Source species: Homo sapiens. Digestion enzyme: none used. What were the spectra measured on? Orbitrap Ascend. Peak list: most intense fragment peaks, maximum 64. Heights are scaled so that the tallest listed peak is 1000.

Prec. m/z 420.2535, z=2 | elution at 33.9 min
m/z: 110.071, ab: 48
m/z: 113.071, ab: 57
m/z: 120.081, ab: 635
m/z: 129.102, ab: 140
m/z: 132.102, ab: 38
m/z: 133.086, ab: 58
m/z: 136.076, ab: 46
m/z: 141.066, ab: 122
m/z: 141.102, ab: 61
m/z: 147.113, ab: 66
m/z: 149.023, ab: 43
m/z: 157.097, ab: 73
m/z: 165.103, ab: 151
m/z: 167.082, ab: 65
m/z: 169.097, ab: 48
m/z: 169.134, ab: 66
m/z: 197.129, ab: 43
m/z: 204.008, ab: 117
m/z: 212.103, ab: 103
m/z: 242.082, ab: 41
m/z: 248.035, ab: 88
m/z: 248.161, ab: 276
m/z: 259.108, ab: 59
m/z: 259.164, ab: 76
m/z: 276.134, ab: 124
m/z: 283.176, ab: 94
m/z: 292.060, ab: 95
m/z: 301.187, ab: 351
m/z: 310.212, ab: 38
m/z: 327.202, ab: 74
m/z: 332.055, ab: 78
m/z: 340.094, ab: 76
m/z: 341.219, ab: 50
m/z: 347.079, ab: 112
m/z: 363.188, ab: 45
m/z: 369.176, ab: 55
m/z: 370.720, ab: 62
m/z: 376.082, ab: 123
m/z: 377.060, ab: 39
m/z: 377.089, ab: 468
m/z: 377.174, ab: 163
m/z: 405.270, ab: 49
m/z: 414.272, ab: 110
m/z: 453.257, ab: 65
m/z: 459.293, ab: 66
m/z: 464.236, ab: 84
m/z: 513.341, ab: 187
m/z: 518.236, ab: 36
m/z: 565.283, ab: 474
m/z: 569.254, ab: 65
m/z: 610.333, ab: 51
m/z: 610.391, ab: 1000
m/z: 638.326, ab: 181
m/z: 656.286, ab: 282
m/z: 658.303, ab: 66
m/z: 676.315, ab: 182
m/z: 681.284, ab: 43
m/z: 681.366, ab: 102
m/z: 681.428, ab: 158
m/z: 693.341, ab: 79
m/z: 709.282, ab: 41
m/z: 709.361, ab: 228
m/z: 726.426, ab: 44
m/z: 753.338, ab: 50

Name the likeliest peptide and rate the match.
GTAPVLPGK
Confidence: 99%
Also possible: none

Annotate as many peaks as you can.
- y1 +K, 147.113
- y3 +PG, 301.187
- y4 +L, 414.272
- y5 +V, 513.341
- y6 +P, 610.391
- y7 +A, 681.428
- y7 2+, 341.219
- y1-H2O, 129.102
- y3-H2O, 283.176
- b2-H2O, 141.066
- b3-H2O, 212.103
- internal PVL, 310.212

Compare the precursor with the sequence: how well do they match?
The calculated value is m/z 420.2529, and the resulting error is +1.4 ppm.

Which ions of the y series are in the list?
y1, y3, y4, y5, y6 and y7.